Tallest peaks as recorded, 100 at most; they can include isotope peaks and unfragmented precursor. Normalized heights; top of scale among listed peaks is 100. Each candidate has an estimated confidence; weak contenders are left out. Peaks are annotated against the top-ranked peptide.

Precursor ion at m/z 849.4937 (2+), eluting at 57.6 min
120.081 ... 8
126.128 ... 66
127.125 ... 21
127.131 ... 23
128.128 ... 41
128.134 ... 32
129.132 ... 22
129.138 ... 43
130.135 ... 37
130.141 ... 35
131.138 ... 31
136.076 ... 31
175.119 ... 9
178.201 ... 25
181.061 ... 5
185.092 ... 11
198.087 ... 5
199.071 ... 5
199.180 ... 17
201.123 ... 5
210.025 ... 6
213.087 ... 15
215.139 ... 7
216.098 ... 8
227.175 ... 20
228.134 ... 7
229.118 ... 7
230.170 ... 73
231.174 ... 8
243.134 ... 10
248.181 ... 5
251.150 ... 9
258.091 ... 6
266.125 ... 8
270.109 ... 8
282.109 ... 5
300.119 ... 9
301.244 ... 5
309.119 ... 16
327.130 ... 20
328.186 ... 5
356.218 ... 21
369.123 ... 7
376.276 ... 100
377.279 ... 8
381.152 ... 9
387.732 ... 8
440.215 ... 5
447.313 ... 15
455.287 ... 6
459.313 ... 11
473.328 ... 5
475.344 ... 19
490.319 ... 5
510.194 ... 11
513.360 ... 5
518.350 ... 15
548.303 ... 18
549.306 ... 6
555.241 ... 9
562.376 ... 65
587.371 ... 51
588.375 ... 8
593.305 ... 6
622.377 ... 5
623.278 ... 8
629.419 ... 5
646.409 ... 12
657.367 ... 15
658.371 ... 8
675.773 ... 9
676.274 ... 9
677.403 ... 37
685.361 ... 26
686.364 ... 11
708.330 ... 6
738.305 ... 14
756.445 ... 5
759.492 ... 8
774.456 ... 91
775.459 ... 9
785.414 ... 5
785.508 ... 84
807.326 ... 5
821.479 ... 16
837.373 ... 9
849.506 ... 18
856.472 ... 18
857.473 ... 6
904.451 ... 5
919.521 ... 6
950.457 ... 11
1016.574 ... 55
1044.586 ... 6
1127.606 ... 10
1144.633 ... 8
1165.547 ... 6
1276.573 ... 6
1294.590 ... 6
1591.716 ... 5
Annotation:
y1 +K[TMT6plex]: 376.28
y2 +A: 447.31
y3 +A: 518.35
y4 +Q: 646.41
y5 +L: 759.49
y6 +C[Carbamidomethyl]: 919.52
y7 +P: 1016.57
y8 +Q: 1144.63
b2 +LL: 227.18
b3 +E: 356.22
b4 +V: 455.29
y8-NH3: 1127.61
a2: 199.18
internal EVV: 328.19
tag ion: 230.17
reporter ion: 126.13
reporter ion: 127.13
reporter ion: 127.13
reporter ion: 128.13
reporter ion: 128.13
reporter ion: 129.13
reporter ion: 129.14
reporter ion: 130.14
reporter ion: 130.14
reporter ion: 131.14
tag ion isotope: 231.17
y1 isotope: 377.28
Likeliest peptide: LLEVVQPC[Carbamidomethyl]LQAAK[TMT6plex]
Reliability: very high
Chemical formula: C73[13C]4H133N18[15N]O21S; Mass error: -1.2 ppm; Share of listed intensity explained: 43%; Bond coverage: 11 of 12; Protein: E3 ubiquitin-protein ligase HUWE1 (Huwe1, Q7TMY8); Protein positions: 1560-1572; Species: Mus musculus

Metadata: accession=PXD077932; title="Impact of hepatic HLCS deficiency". The sample was sourced from Mus musculus. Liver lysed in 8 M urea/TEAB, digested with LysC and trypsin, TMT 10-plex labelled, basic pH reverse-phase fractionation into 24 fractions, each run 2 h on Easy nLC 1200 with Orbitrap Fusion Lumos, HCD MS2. The sample: run type: fraction series; material: liver; genotype: Hlcs floxed; time: 24 h fasted; tmt mix: eGFP-injected control and iCre-injected Hlcs liver knockout; fraction: 5. Protease used: trypsin. Data were collected with HCD fragmentation on Orbitrap Fusion Lumos.